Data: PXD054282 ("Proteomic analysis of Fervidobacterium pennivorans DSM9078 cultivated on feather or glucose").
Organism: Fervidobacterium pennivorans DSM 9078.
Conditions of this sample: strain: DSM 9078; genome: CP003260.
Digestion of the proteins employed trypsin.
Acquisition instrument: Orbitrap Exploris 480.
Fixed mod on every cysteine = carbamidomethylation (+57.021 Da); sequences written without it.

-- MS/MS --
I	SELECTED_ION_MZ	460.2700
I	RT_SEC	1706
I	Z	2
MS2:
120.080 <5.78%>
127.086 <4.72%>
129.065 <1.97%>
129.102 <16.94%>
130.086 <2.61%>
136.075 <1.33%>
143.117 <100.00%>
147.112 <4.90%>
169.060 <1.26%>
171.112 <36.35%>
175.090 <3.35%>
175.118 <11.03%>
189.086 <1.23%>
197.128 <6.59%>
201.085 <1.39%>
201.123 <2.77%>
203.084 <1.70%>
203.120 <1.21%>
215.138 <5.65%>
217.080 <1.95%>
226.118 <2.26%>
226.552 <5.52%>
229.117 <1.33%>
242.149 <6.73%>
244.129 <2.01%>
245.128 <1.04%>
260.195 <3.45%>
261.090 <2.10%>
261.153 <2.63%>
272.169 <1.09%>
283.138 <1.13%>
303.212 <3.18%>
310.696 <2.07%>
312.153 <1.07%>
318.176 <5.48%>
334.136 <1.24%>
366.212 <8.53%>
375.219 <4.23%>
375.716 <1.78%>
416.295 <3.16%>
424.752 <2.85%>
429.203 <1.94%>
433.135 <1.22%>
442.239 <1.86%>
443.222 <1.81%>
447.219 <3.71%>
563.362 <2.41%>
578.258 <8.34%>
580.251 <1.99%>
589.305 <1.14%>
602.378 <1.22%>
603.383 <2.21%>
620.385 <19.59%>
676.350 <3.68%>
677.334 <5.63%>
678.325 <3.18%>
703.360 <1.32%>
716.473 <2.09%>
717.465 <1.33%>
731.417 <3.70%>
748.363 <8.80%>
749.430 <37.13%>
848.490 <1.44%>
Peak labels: 175.12 = y1+ +R, 303.21 = y2+ +K, 416.30 = y3+ +L, 563.36 = y4+ +F, 620.39 = y5+ +G, 310.70 = y5++, 749.43 = y6+ +E, 375.22 = y6++, 848.49 = y7+ +V, 424.75 = y7++, 171.11 = b2+ +AV, 731.42 = y6-H2O+, 366.21 = y6-H2O++, 143.12 = a2+, 201.12 = internal VE-CO, 229.12 = internal VE, 334.14 = internal EGF, 447.22 = internal EGFL, 120.08 = imm F
Call: AVEGFLKR [99%]
PTMs: none | Formula: C42H70N12O11 | Theoretical neutral mass: 918.5287 Da | Error: -3.5 ppm | Share of listed intensity explained: 64% | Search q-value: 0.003 | Species: Fervidobacterium pennivorans | Precursor neutral mass: 918.525 Da | Peptide ends: one end was not made by the enzyme | Residues whose order the peaks leave open: none